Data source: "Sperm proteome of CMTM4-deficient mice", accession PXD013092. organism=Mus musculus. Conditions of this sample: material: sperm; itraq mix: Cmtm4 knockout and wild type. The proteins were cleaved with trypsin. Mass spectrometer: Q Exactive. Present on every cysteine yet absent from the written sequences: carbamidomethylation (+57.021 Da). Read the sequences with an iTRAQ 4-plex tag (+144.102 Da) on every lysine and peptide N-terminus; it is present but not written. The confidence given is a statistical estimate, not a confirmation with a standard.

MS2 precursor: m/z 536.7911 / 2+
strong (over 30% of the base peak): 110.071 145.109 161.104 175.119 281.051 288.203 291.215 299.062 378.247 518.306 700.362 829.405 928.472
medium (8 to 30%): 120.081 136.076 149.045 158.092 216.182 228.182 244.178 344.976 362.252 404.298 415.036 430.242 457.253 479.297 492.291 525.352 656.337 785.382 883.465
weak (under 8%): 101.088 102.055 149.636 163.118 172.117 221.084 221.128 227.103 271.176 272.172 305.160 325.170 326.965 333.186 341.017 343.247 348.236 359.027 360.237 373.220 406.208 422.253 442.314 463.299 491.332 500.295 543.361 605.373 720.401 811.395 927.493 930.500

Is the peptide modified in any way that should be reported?
No, there is none to report.

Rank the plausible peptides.
* VEGPEEIR (prob. 99%)

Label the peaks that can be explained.
imm(E) 102.055
cleaved tag 145.109
y1-NH3 158.092
y1 175.119
a1 216.182
b1 244.178
y2-NH3 271.176
y2 288.203
b2 373.220
b3 430.242
b5 656.337
y6 700.362
b6 785.382
y7-H2O 811.395
y7 829.405

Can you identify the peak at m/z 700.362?
The signal at m/z 700.362 corresponds to y6, namely the last 6 residues (GPEEIR), charge 1+.

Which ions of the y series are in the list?
y1, y2, y6 and y7.